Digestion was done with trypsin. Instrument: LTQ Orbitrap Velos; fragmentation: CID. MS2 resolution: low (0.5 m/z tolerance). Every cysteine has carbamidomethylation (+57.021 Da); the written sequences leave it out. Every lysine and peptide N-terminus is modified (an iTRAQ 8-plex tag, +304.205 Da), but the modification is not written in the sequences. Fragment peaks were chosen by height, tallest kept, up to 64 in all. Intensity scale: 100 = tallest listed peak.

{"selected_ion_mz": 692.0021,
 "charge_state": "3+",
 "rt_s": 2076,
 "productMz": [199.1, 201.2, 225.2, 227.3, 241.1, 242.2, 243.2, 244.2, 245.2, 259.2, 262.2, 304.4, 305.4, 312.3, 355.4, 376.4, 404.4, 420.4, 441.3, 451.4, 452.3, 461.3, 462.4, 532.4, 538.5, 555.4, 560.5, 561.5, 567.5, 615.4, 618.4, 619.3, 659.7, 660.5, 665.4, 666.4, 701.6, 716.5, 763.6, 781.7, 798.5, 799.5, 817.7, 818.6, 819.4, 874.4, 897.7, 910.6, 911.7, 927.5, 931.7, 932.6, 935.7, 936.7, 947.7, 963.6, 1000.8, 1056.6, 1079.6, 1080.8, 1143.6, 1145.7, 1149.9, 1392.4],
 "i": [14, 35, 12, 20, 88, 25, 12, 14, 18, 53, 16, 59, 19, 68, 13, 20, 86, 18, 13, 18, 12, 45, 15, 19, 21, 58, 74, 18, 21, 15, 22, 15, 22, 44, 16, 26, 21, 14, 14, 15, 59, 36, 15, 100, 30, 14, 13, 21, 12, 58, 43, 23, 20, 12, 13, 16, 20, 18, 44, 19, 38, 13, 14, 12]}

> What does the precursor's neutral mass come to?
It comes to 2072.984 Da, via (m/z − 1.00728) × 3.

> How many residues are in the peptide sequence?
15 amino acid residues.

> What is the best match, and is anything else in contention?
1. VGVEELSEEDQNEHR	very high

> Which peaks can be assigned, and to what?
312.3	y2
376.4	a1
404.4	b1
441.3	y3
461.3	b2
462.4	b2 M+1
532.4	a3
555.4	y4
560.5	b3
561.5	b3 M+1
665.4	y5-H2O
666.4	y5-NH3
798.5	y6
799.5	y6 M+1
817.7	b12++
818.6	b5
819.4	b5 M+1
927.5	y7
931.7	b6
932.6	b6 M+1
1056.6	y8
1143.6	y9